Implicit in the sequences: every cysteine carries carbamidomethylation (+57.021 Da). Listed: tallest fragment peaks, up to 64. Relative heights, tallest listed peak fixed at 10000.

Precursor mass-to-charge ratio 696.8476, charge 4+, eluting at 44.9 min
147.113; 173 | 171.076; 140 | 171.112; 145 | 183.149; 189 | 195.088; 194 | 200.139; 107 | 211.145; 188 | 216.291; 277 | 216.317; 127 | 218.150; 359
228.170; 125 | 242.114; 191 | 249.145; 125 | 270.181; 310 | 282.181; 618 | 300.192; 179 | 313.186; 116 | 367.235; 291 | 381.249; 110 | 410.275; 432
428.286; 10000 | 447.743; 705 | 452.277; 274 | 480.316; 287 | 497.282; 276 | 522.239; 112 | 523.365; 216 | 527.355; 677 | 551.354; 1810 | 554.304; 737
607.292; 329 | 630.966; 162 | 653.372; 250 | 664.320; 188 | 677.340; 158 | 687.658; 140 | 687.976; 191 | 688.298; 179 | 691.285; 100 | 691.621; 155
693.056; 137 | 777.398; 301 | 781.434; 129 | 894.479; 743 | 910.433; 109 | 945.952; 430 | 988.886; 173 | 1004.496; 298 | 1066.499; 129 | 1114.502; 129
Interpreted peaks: 497.282 -> y5; 249.145 -> y5^2; 554.304 -> y6 +G; 653.372 -> y7 +V; 781.434 -> y9 +GA; 894.479 -> y10 +P[+15.9949]; 447.743 -> y10^2; 1004.496 -> y22^2; 195.088 -> b2 +GH; 607.292 -> b6; 664.320 -> b7 +G; 777.398 -> b8 +L; 910.433 -> b19^2; 945.952 -> b20^2 +A; 630.966 -> b20^3; 687.658 -> b22^3 +P[+15.9949]G; 1066.499 -> b23^2 +A; 242.114 -> internal GAP[+15.9949]
Best hit: GHNGLQGLP[+15.9949]GLAGHHGDQGAP[+15.9949]GAVGPAGPR, very low, 35%

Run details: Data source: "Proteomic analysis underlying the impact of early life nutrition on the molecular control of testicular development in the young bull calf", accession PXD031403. Organism of origin: Bos taurus. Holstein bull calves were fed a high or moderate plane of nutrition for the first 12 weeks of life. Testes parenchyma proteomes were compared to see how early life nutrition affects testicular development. Recorded for this sample: material: testes parenchyma. Digestion enzyme: trypsin. Mass spectrometer: Q Exactive. Fragmentation method: HCD.